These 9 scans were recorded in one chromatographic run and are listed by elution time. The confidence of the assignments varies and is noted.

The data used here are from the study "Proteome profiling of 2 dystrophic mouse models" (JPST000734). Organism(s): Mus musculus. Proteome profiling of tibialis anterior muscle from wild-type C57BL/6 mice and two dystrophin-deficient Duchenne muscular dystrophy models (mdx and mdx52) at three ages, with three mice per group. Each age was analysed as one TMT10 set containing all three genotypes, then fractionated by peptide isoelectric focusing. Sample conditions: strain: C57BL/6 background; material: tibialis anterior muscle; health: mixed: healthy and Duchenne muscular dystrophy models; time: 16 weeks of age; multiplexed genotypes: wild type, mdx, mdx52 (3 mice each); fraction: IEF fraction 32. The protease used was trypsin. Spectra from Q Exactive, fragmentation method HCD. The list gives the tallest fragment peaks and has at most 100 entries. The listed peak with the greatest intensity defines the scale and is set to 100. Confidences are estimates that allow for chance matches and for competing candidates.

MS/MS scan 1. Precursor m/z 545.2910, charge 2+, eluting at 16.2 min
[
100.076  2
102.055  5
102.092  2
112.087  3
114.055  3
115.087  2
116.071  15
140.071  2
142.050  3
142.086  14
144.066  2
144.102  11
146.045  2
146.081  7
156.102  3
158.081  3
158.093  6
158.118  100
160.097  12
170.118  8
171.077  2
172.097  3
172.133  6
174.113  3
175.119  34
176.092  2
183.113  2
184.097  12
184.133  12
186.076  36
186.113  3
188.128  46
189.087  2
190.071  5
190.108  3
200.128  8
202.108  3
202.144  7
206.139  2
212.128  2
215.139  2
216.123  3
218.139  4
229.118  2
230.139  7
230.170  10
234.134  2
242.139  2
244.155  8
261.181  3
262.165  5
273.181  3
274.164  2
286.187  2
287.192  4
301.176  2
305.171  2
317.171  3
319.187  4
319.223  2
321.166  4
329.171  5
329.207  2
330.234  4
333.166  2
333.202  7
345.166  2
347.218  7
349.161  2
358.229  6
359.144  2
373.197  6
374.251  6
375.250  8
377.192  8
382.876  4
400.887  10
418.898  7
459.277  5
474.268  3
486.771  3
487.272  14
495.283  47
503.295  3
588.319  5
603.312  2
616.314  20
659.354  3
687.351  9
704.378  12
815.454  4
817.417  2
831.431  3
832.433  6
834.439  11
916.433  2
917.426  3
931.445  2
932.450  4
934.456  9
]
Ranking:
1. [TMT6plex]-GAEEAK[Succinyl]R (40%)
Fragment ions: 175.119 y_1, 616.314 b_4, 487.272 b_3, 230.170 whole tag, 687.351 b_5, 158.093 y_1-17, 358.229 b_2, 588.319 a_4, 102.055 immonium E, 459.277 a_3, 287.192 b_1, 330.234 a_2, 474.268 y_3, 112.087 immonium R-17, 659.354 a_5, 603.312 y_4

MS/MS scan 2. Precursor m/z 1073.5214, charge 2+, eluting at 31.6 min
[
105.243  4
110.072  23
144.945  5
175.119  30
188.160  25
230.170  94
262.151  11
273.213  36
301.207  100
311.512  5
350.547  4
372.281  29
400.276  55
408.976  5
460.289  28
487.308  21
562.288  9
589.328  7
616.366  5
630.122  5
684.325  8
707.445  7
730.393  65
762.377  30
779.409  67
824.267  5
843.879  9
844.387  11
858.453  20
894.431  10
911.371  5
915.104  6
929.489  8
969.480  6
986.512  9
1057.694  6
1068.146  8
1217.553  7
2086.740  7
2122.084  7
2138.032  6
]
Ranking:
1. [TMT6plex]-AVSQDQAGHEDW[Trp->Kynurenin]EVVSR (90%)
Matched intensity: 86%; From protein: Starch-binding domain-containing protein 1 (Stbd1, Q8C7E7)
Fragment ions: 301.207 b_1, 230.170 whole tag, 779.409 y_6, 730.393 b_5, 400.276 b_2, 273.213 a_1, 175.119 y_1, 762.377 y_6-17, 372.281 a_2, 460.289 y_4, 110.072 immonium H, 487.308 b_3, 858.453 b_6, 844.387 b_13(2+) isotope, 262.151 y_2, 894.431 y_7, 562.288 b_9(2+), 843.879 b_13(2+), 986.512 b_8, 929.489 b_7, 684.325 b_11(2+), 589.328 y_5, 1217.553 y_10, 969.480 b_8-17

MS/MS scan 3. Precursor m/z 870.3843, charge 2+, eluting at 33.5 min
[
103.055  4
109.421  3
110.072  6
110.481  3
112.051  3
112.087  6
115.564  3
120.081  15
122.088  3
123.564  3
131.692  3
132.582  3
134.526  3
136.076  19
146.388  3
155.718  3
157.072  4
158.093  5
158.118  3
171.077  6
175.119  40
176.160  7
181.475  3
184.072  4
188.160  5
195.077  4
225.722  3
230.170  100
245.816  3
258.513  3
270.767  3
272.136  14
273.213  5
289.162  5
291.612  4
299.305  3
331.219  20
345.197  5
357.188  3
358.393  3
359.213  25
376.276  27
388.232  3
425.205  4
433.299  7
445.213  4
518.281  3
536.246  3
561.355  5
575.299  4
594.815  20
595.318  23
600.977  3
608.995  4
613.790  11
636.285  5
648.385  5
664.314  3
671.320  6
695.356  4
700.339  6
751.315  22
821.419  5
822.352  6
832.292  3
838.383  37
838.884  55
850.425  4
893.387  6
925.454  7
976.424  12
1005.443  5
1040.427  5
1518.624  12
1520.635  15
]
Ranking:
1. [TMT6plex]-EM[Dioxidation]NDAAM[Oxidation]FYTNR (90%)
Matched intensity: 58%; From protein: Adenylyl cyclase-associated protein 1 (Cap1, P40124)
Fragment ions: 230.170 whole tag, 838.884 prec-64(2+) isotope, 175.119 y_1, 838.383 prec-64(2+), 359.213 b_1, 751.315 b_4, 331.219 a_1, 136.076 immonium Y, 120.081 immonium F, 272.136 y_2-17, 976.424 b_7-64, 925.454 y_8-64, 893.387 b_6, 822.352 b_5, 112.087 immonium R-17, 700.339 y_5, 636.285 b_3, 289.162 y_2, 158.093 y_1-17, 1040.427 b_7, 536.246 y_4-17

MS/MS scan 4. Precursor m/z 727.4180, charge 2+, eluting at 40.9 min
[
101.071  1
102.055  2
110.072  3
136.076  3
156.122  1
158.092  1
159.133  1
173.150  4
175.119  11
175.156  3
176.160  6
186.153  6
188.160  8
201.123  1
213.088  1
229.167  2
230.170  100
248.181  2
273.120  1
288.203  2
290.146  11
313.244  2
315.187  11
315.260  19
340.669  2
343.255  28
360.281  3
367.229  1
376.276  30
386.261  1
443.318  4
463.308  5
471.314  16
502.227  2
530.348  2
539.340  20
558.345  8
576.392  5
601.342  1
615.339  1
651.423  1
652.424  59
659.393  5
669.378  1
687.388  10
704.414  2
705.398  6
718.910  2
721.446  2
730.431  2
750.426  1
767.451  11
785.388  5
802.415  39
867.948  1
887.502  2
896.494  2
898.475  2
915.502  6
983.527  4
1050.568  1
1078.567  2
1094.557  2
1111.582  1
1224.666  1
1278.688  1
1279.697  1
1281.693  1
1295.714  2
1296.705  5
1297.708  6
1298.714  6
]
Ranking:
1. [TMT6plex]-LQSEN[Deamidated]LYK[TMT6plex] (99%)
Matched intensity: 74%; From protein: Nebulin (Neb, A0A571BF58)
Fragment ions: 230.170 whole tag, 652.424 y_3, 802.415 b_5, 376.276 y_1, 343.255 b_1, 539.340 y_2, 315.260 a_1, 471.314 b_2, 767.451 y_4, 687.388 b_4, 558.345 b_3, 915.502 b_6, 659.393 a_4, 785.388 b_5-17, 443.318 a_2, 983.527 y_6, 136.076 immonium Y, 530.348 a_3, 1094.557 y_7-17, 887.502 a_6, 896.494 y_5, 898.475 b_6-17, 718.910 prec-17(2+), 1078.567 b_7, 102.055 immonium E, 101.071 immonium Q, 669.378 b_4-18, 750.426 y_4-17, 1111.582 y_7, 1050.568 a_7

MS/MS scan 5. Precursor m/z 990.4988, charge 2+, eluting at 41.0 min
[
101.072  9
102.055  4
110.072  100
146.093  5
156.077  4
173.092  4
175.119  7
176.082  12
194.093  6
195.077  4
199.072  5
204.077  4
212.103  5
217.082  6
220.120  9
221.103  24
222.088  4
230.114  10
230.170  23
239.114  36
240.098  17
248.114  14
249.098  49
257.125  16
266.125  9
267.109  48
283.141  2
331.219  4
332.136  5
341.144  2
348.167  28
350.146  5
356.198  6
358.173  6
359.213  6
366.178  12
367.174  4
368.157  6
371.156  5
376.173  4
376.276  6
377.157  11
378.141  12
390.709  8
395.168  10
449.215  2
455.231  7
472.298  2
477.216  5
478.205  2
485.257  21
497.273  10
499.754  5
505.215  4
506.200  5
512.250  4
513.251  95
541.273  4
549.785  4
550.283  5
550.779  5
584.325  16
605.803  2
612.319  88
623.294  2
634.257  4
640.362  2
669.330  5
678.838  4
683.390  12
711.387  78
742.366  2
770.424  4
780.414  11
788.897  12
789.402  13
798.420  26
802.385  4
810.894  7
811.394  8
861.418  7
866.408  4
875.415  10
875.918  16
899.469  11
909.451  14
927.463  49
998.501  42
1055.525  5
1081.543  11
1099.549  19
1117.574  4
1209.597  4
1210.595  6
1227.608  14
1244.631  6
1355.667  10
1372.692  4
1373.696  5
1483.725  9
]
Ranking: no peptide assigned

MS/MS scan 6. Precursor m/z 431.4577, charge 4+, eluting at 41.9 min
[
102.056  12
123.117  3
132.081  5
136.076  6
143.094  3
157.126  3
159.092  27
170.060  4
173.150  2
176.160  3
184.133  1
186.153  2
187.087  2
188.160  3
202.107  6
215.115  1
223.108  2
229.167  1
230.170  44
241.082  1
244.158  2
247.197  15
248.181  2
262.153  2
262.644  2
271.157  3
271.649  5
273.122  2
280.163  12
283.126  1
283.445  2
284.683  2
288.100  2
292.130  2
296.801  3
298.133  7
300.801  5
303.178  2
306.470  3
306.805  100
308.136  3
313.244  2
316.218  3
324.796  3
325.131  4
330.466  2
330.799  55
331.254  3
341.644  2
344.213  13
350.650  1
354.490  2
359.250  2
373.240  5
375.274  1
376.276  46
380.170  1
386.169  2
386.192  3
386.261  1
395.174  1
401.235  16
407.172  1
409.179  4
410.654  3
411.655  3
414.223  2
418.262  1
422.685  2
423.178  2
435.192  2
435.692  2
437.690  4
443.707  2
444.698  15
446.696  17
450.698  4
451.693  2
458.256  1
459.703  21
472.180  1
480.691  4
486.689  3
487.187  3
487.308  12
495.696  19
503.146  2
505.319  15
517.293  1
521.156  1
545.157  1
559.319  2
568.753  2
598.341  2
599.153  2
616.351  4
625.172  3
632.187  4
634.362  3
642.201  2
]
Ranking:
1. [TMT6plex]-NGWSYDVEEK[TMT6plex], carrying a calcium ion in place of two protons (+37.947 Da) at an undetermined site (90%)
From protein: NADH dehydrogenase [ubiquinone] iron-sulfur protein 4, mitochondrial (Ndufs4, Q9CXZ1)
Fragment ions: 376.276 y_1, 230.170 whole tag, 159.092 immonium W, 401.235 b_2, 505.319 y_2, 344.213 b_1, 102.056 immonium E, 487.308 y_2-18, 136.076 immonium Y, 373.240 a_2, 616.351 y_3-18, 634.362 y_3, 316.218 a_1, 443.707 y_5(2+), 568.753 y_7(2+), 503.146 internal SYD[Cation:Ca]V, 435.192 y_5-17(2+), 359.250 y_1-17, 244.158 y_2-18(2+), 559.319 a_3, 545.157 internal YD[Cation:Ca]VE

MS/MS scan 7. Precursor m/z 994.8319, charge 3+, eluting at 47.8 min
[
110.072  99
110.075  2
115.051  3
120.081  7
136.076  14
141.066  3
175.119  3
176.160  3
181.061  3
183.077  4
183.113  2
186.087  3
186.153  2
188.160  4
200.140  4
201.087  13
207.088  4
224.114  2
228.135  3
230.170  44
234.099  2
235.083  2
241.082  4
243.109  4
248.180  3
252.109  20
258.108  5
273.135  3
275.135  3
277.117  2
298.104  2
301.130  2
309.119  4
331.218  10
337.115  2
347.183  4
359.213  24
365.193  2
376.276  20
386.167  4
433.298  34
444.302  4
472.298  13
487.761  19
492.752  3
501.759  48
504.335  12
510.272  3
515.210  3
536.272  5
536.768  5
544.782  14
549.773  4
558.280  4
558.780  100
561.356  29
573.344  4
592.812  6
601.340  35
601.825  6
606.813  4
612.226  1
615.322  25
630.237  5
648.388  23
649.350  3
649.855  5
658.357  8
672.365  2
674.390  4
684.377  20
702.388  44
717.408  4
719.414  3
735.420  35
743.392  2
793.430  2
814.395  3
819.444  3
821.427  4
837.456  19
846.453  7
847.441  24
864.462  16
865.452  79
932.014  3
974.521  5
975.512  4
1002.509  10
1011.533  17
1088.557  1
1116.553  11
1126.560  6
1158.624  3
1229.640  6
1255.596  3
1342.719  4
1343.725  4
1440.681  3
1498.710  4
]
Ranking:
1. [TMT6plex]-EIETYHNLLE[Methyl]GGQEDFESSGAGK[TMT6plex] (90%)
Matched intensity: 85%; From protein: Keratin, type I cytoskeletal 9 (KRT9, P35527)
Fragment ions: 558.780 b_7(2+), 110.072 immonium H, 865.452 b_5, 501.759 b_6(2+), 230.170 whole tag, 702.388 b_4, 601.340 b_3, 735.420 y_6, 433.298 y_2, 561.356 y_4, 615.322 b_8(2+), 847.441 b_5-18, 359.213 b_1, 648.388 y_5, 684.377 b_4-18, 376.276 y_1, 252.109 internal HN, 837.456 a_5, 1011.533 y_8, 864.462 y_7, 136.076 immonium Y, 472.298 b_2, 201.087 internal E[Methyl]G, 504.335 y_3, 1116.553 b_7, 331.218 a_1, 1002.509 b_6, 846.453 y_7-18, 120.081 immonium F, 1229.640 b_8, 1126.560 y_9, 258.108 internal QE, 974.521 a_6, 549.773 b_7-18(2+), 674.390 a_4, 200.140 internal NL-28, 717.408 y_6-18, 386.167 internal E[Methyl]GGQ, 1343.725 b_9 isotope, 1342.719 b_9, 573.344 a_3, 444.302 a_2, 183.077 internal E[Methyl]G-18, 606.813 b_8-17(2+), 243.109 internal GGQ, 228.135 internal NL, 1255.596 y_10, 1440.681 y_12, 186.087 internal GQ, 273.135 internal YH-28, 115.051 internal GG, 492.752 b_6-18(2+), 365.193 internal HNL, 743.392 b_10(2+), 301.130 internal YH, 224.114 internal HN-28, 277.117 internal FE, 1088.557 a_7

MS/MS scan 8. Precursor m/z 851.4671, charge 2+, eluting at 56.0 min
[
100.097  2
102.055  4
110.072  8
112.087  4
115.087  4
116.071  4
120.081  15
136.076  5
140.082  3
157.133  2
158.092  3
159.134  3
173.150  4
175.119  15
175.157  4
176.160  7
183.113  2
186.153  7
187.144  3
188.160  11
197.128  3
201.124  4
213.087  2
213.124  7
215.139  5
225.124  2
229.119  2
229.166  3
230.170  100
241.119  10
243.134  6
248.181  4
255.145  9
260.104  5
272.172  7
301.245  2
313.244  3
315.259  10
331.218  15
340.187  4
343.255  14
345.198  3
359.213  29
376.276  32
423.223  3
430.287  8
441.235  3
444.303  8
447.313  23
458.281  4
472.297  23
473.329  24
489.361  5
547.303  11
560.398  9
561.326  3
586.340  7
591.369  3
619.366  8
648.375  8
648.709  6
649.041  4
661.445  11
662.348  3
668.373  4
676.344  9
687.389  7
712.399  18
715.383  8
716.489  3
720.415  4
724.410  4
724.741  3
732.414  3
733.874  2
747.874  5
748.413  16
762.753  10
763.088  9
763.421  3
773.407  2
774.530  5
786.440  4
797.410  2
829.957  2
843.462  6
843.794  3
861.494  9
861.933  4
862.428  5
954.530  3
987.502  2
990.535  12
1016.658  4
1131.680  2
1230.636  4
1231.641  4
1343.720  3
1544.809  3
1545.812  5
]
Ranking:
1. [TMT6plex]-ELFELEPE[Methyl]VTPR (55%)
Fragment ions: 230.170 whole tag, 359.213 b_1, 472.297 b_2, 712.399 y_6, 748.413 b_4, 175.119 y_1, 120.081 immonium F, 331.218 a_1, 990.535 b_6, 861.494 b_5, 255.145 y_2-17, 619.366 b_3, 444.303 a_2, 272.172 y_2, 102.055 immonium E, 720.415 a_4, 1231.641 b_8 isotope, 1230.636 b_8, 112.087 immonium R-17, 340.187 internal LEP, 158.092 y_1-17, 591.369 a_3, 954.530 y_8, 441.235 internal PE[Methyl]VT, 1343.720 y_11

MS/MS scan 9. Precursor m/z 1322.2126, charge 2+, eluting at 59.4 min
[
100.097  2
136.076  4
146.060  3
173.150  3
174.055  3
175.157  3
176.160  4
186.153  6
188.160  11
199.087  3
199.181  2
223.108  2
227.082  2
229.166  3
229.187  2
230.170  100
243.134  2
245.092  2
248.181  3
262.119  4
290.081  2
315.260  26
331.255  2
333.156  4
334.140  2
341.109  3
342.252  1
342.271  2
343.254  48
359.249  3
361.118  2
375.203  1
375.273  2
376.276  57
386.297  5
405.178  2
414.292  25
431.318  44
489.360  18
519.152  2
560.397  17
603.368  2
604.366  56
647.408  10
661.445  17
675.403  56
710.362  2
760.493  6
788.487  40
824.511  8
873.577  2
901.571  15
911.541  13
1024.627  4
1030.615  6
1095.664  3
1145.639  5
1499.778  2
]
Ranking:
1. [TMT6plex]-LAW[Trp->Kynurenin]ALIEDNC[Carbamidomethyl]EALSYTAIK[TMT6plex] (90%)
Matched intensity: 83%; From protein: Titin (Ttn, A2ASS6)
Fragment ions: 230.170 whole tag, 376.276 y_1, 675.403 b_4, 604.366 b_3, 343.254 b_1, 788.487 b_5, 315.260 a_1, 414.292 b_2, 489.360 y_2, 560.397 y_3, 661.445 y_4, 901.571 b_6, 911.541 y_6, 647.408 a_4, 824.511 y_5, 1030.615 b_7, 760.493 a_5, 1145.639 b_8, 386.297 a_2, 333.156 internal AW[Trp->Kynurenin]A, 136.076 immonium Y, 262.119 internal AW[Trp->Kynurenin], 1024.627 y_7, 1095.664 y_8, 359.249 y_1-17, 361.118 internal C[Carbamidomethyl]EA, 873.577 a_6, 290.081 internal C[Carbamidomethyl]E, 243.134 internal IE, 519.152 internal EDNC[Carbamidomethyl], 375.203 internal W[Trp->Kynurenin]AL